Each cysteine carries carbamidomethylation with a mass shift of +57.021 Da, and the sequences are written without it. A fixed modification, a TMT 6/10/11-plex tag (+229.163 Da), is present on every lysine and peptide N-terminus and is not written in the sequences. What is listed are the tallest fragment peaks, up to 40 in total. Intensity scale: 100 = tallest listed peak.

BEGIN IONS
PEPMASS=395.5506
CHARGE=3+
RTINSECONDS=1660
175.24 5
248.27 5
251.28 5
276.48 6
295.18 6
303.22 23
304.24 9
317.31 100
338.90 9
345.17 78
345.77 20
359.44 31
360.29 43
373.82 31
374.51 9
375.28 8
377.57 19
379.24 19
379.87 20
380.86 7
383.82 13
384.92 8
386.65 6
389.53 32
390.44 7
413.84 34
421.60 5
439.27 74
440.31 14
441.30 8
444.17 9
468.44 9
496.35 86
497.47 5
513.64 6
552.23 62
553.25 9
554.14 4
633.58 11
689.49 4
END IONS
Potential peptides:
- EHHLYTR - confident
Mods: only the fixed ones
Chemical formula: C50[13C]4H82N15[15N]O14
Theoretical neutral mass: 1183.6301 Da
Precursor error: -0.1 ppm
Bonds covered: 5 of 6
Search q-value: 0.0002
Protein match: phosphoglycerate mutase (2,3-diphosphoglycerate-independent) (iPGM, A0SNX3)
Organism: Paratrimastix pyriformis
Measured neutral mass: 1183.630 Da
Order not fixed by the main ion series: Y5-T6
Annotation: y1 at 175.24; b3++ at 317.31; y5++ at 345.17; b1 at 359.44; b4++ at 373.82; prec-H2O+++ at 389.53; y6++ at 413.84; y3 at 439.27; y3 isotope at 440.31; a2 at 468.44; b2 at 496.35; b2 isotope at 497.47; y4 at 552.23; y4 isotope at 553.25; b3 at 633.58; y5 at 689.49

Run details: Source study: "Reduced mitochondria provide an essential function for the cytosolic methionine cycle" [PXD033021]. The sample was prepared from Paratrimastix pyriformis. The protein sample was treated with trypsin for digestion. The instrument in this experiment was Orbitrap Fusion; ions were fragmented by CID. The fragment scans are low resolution (about ±0.5 m/z).